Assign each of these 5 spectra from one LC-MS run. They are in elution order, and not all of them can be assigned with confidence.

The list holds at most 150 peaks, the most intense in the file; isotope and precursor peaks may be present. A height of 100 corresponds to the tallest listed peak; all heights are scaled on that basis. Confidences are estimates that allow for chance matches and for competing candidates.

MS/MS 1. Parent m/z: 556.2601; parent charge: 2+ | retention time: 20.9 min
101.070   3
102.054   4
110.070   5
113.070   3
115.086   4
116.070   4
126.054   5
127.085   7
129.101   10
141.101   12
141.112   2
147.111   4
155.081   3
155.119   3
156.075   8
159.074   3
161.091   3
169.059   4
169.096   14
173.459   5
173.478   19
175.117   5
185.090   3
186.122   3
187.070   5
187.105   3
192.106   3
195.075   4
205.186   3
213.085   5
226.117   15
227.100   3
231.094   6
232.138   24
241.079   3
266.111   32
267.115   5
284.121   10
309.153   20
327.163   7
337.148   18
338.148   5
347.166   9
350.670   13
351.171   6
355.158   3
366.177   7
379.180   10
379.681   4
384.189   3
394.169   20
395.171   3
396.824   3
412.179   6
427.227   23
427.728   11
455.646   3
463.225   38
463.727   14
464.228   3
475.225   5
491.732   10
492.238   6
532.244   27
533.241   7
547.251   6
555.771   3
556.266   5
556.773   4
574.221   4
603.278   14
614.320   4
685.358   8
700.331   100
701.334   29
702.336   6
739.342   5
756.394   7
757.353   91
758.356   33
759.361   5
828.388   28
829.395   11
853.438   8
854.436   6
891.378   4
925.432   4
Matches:
1) EGPAGPAGQDGR - high, 99%
Marked peaks:
immonium Q: 101.070
a1: 102.054
int GP-CO: 127.085
int PA-CO: 141.101
int GP: 155.081
a2: 159.074
b2-H2O: 169.059
int PA: 169.096
y1: 175.117
b2: 187.070
int GPA: 226.117
y2: 232.138
b3-H2O: 266.111
b3-H2O M+1: 267.115
b3: 284.121
a4: 327.163
b4-H2O: 337.148
b4-H2O M+1: 338.148
y3: 347.166
y7 2+: 350.670
y7 2+ M+1: 351.171
b4: 355.158
y8 2+: 379.180
y8 2+ M+1: 379.681
b5-H2O: 394.169
b5-H2O M+1: 395.171
b5: 412.179
y10 2+: 463.225
y10 2+ M+1: 463.727
y10 2+ M+2: 464.228
y4: 475.225
y11 2+: 491.732
y11 2+ M+1: 492.238
y5: 532.244
p-H2O 2+: 547.251
y6: 603.278
y7: 700.331
y7 M+1: 701.334
y7 M+2: 702.336
y8-H2O: 739.342
y8: 757.353
y8 M+1: 758.356
y8 M+2: 759.361
y9: 828.388
y9 M+1: 829.395
y10: 925.432

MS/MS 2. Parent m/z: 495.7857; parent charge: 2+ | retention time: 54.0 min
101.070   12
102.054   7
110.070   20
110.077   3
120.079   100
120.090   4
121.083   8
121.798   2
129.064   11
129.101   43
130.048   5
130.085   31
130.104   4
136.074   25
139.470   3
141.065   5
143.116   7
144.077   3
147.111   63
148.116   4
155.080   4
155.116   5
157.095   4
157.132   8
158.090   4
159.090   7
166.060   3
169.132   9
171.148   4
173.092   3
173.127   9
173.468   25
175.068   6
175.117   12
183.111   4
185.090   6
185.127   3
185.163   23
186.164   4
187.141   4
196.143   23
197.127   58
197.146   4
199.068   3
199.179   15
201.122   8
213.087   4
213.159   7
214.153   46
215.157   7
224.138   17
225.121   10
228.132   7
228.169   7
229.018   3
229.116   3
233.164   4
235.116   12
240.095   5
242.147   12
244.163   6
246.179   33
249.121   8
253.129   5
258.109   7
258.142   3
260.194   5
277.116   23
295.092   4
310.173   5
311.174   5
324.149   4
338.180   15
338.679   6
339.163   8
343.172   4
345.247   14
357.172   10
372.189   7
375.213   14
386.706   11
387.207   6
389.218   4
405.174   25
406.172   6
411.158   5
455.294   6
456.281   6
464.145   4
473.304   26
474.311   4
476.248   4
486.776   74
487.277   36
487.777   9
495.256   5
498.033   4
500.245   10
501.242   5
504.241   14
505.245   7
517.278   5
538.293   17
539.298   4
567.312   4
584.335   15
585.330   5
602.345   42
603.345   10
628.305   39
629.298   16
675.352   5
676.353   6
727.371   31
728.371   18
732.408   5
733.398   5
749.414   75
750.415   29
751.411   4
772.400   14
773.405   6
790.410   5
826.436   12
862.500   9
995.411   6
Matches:
1) QLFEQVVK - high, 99%
Marked peaks:
a1: 101.070
immonium E: 102.054
immonium F: 120.079
immonium F M+1: 121.083
y1-H2O: 129.101
y1-NH3: 130.085
y1-H2O M+1: 130.104
y1: 147.111
y1 M+1: 148.116
a2: 214.153
a2 M+1: 215.157
b2-H2O: 224.138
b2-NH3: 225.121
int QV: 228.132
y2-H2O: 228.169
int EQ-H2O: 240.095
b2: 242.147
y2: 246.179
int FE-CO: 249.121
int EQ: 258.109
int FE: 277.116
int EQV-H2O: 339.163
y3: 345.247
int EQV: 357.172
b3-NH3: 372.189
y6 2+: 375.213
b3: 389.218
int FEQ: 405.174
y4-H2O: 455.294
y4-NH3: 456.281
y4: 473.304
y4 M+1: 474.311
p-H2O 2+: 486.776
p-H2O 2+ M+1: 487.277
p-H2O 2+ M+2: 487.777
b4-H2O: 500.245
int FEQV: 504.241
int FEQV M+1: 505.245
y5-H2O: 584.335
y5: 602.345
y5 M+1: 603.345
b5-H2O: 628.305
b6-H2O: 727.371
b6-H2O M+1: 728.371
y6: 749.414
y6 M+1: 750.415
b7-H2O: 826.436
y7: 862.500

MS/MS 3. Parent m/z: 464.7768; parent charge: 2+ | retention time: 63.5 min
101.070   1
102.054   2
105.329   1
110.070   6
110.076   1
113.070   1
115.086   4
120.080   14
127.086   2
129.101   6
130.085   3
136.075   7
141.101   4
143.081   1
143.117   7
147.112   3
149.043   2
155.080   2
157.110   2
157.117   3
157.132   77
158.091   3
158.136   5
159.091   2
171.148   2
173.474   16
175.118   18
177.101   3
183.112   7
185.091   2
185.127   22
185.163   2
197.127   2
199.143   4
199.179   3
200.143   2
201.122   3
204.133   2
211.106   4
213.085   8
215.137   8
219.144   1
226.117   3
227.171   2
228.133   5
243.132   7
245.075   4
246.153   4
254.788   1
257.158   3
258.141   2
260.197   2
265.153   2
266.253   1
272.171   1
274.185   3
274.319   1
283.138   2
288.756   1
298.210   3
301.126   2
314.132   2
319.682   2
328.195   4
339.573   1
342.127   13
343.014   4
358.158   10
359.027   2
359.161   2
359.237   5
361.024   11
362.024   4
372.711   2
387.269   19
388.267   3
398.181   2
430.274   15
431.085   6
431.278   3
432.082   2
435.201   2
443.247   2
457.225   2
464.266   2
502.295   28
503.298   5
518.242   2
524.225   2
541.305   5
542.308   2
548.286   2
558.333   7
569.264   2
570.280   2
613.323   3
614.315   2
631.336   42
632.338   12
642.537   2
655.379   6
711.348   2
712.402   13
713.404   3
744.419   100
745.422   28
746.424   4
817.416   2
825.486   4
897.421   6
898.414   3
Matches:
1) AILEDIVR - high, 99%
Marked peaks:
immonium E: 102.054
a2: 157.132
y1-NH3: 158.091
a2 M+1: 158.136
y1: 175.118
b2: 185.127
int IL-CO: 199.179
int LE-CO: 215.137
int IL: 227.171
int LE: 243.132
int ED: 245.075
y2-NH3: 257.158
y2: 274.185
b3: 298.210
int LED: 358.158
int LED M+1: 359.161
y6 2+: 372.711
y3: 387.269
int EDIV: 457.225
y4: 502.295
y4 M+1: 503.298
y5-H2O: 613.323
y5-NH3: 614.315
y5: 631.336
y5 M+1: 632.338
y6: 744.419
y6 M+1: 745.422
y6 M+2: 746.424
Another precursor seems to contribute: LNPDELGPQALAR, charge 3, m/z 465.25; its peaks: b2 228.133, y2 246.153, y3 359.237, y4 430.274, y5 558.333, y6 655.379, y7 712.402, y8 825.486

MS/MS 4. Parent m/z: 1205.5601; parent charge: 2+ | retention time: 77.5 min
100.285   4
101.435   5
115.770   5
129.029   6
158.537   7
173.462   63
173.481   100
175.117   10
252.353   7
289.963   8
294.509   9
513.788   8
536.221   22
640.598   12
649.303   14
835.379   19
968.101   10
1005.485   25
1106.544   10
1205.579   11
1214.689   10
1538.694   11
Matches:
1) IASEETNQATC(cam)TVGLWIGC(cam)GSR - low, 60%
Marked peaks:
y1: 175.117
y5: 536.221
y6: 649.303
y7: 835.379
y9: 1005.485

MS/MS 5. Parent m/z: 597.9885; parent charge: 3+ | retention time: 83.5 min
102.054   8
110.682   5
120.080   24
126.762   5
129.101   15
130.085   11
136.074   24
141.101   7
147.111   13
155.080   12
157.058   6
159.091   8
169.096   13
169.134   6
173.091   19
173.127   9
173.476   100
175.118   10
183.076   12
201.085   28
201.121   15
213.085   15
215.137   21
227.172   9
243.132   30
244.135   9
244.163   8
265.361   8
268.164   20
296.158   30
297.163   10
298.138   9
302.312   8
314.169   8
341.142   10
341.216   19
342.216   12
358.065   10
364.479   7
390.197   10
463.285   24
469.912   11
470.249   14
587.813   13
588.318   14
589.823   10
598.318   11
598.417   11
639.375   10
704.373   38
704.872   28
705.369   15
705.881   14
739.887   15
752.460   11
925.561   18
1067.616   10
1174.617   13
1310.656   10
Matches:
1) EAIAPDQSDLLHELLK - fairly high, 90%
Marked peaks:
a1: 102.054
y1-H2O: 129.101
y1-NH3: 130.085
y1: 147.111
a2: 173.091
b2-H2O: 183.076
b2: 201.085
b3-H2O: 296.158
b3-H2O M+1: 297.163
b3: 314.169
int PDQ: 341.142
y10-NH3 2+: 589.823
y5: 639.375
y12 2+: 704.373
y12 2+ M+1: 704.872
y12 2+ M+2: 705.369
y13 2+: 739.887
y6: 752.460
y9: 1067.616

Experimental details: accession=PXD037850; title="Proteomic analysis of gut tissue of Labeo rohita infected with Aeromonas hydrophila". The sample originates from Labeo rohita. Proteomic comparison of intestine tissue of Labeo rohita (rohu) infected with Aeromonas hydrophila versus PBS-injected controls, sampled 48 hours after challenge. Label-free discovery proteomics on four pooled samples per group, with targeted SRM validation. The sample: material: intestine tissue; treatment: vehicle (PBS injection); time: 48 hours post infection. Digest: trypsin. The peptide ions were fragmented by HCD; the mass spectrometer was Orbitrap Fusion.